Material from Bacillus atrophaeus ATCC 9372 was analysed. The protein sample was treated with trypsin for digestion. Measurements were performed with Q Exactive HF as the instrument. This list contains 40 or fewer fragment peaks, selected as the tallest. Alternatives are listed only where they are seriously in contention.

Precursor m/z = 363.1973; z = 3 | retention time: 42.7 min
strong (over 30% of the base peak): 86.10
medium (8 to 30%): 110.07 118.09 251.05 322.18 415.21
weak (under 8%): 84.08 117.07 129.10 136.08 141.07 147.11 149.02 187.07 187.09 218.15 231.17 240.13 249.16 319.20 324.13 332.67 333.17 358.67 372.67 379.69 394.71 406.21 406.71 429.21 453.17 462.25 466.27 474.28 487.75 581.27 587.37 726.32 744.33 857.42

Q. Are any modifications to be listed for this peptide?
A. No.

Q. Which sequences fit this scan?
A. IADHEKYIV [95%]

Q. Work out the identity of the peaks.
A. 84.08 (imm. K-NH3), 86.10 (imm. L/I), 110.07 (imm. H), 118.09 (y1), 136.08 (imm. Y), 187.07 (int. AD), 231.17 (y2), 324.13 (int. ADH), 394.71 (y6++), 429.21 (b7++), 453.17 (int. ADHE), 487.75 (y8++), 857.42 (b7)

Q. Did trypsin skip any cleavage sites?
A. Missed sites: 1, after K6.

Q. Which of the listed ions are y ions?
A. y1, y2, y6 and y8.

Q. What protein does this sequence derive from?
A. Acyl-CoA dehydrogenase (BATR1942_02810, A0ABM5LUK9), residues 563 to 571.